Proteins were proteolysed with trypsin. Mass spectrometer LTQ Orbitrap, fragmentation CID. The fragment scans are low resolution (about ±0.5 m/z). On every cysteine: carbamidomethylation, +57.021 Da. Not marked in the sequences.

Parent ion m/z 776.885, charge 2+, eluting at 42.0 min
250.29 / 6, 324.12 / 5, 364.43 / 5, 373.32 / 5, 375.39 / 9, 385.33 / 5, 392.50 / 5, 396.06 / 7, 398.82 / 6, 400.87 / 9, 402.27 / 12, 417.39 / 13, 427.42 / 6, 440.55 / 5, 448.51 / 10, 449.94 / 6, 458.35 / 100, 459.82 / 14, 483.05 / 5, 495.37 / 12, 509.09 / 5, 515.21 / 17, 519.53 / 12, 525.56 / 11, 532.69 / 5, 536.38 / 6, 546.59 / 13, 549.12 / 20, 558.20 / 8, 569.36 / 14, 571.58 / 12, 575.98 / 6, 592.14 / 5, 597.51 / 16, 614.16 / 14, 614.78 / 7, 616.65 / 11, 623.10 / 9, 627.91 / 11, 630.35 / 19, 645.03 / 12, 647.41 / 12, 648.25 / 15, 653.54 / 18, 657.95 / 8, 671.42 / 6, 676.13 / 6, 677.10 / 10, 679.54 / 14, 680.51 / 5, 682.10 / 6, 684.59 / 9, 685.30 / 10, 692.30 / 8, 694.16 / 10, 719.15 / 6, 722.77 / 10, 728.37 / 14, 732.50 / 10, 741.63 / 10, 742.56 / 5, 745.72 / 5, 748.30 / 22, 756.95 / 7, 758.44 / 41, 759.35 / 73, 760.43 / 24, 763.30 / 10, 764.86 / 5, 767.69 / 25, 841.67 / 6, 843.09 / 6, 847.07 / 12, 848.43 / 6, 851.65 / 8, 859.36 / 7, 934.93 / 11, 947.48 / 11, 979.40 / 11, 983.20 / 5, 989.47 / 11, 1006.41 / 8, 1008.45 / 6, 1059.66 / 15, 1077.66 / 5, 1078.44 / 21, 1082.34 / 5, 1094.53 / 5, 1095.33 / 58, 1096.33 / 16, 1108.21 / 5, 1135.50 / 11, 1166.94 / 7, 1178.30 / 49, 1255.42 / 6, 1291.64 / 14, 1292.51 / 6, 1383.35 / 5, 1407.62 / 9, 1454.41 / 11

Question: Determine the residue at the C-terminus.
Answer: Lysine [K].

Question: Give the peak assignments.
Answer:
  458.35 y4+
  685.30 y6+ +NL
  859.36 y8+ +SS
  1006.41 y9+ +F
  1178.30 y11+ +GD
  694.16 b6+
  1095.33 b10+
  1291.64 b12+ +PV
  989.47 y9-NH3+
  676.13 b6-H2O+
  677.10 b6-NH3+
  763.30 b7-H2O+
  1078.44 b10-NH3+
  767.69 precursor-H2O++
  1096.33 b10+ isotope
  1292.51 b12+ isotope

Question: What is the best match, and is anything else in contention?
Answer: VFQGDFSSNLPVDK (99%)

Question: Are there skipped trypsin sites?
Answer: None present.

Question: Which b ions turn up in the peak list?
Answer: b6, b10 and b12.

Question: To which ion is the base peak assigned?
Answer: At m/z 458.35: y4+, corresponding to the last 4 residues (PVDK), charge 1+.